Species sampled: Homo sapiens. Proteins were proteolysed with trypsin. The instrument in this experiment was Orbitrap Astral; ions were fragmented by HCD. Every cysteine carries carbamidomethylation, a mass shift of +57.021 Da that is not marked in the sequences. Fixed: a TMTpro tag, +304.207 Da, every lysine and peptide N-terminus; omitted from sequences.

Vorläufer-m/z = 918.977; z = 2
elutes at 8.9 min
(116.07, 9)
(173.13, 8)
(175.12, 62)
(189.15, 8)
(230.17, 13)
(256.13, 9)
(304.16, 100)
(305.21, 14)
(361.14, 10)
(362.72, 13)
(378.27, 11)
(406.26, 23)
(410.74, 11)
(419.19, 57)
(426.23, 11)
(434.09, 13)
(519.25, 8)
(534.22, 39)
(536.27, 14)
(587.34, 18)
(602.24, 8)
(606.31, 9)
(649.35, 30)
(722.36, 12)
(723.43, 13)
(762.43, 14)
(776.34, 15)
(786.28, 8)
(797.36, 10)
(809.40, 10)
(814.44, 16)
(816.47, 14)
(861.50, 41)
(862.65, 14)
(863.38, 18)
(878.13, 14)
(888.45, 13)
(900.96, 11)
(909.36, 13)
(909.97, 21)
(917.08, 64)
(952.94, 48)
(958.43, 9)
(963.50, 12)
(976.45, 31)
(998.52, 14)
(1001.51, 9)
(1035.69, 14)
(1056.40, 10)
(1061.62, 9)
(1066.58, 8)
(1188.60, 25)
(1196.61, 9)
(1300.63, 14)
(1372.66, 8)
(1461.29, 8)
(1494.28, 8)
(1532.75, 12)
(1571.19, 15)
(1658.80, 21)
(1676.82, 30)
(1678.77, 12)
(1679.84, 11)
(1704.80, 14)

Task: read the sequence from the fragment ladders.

For the precursor at m/z 918.977 in charge state 2+, the neutral mass is 1835.939 Da.

From a start of water plus a proton (19.018), the y ions read from the C-terminal end:
y1 175.12: +156.10 = R
y2 304.16: +129.04 = E
y3 419.19: +115.03 = D
y4 534.22: +115.03 = D
y6 776.34: +242.12 = a gap that may be E + L/I, or N + Q (this step gives no order)
y7 863.38: +87.04 = S
y8 976.45: +113.07 = L/I
y10 1188.60: +212.15 = a gap that may be L/I + V (this step gives no order)
Mass difference, last y ion to MH+: 648.35 = a gap that this step does not resolve

b series, N-terminal end first, starting from the mass of a proton (1.007):
b1 406.26: +405.25 = T with the terminal +304.21
b3 649.35: +243.09 = a gap that may be D + Q, or E + N, or G + W (this step gives no order)
b4 762.43: +113.08 = L/I
b5 861.50: +99.07 = V
b7 1061.62: +200.12 = a gap that may be L/I + S, or T + V (this step gives no order)

Combined: T<243.09>LVLS<242.12>DDER. These steps give only the mass of each gap. L is written for L/I.

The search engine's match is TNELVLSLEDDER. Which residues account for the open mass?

NE accounts for the 243.09 gap (calc. 243.086).
LE accounts for the 242.12 gap (calc. 242.127).
The peptide's calculated mass is 1835.944 Da.

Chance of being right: 99%
Peaks accounted for: y1 175.12, y2 304.16, intact tag 305.21, a1 378.27, b1 406.26, y3 419.19, y4 534.22, b3 649.35, b4 762.43, y6 776.34, b5 861.50, y7 863.38, precursor-H2O 2+ 909.97, y8-H2O 958.43, y8 976.45, b7 1061.62, y10 1188.60, y11-NH3 1300.63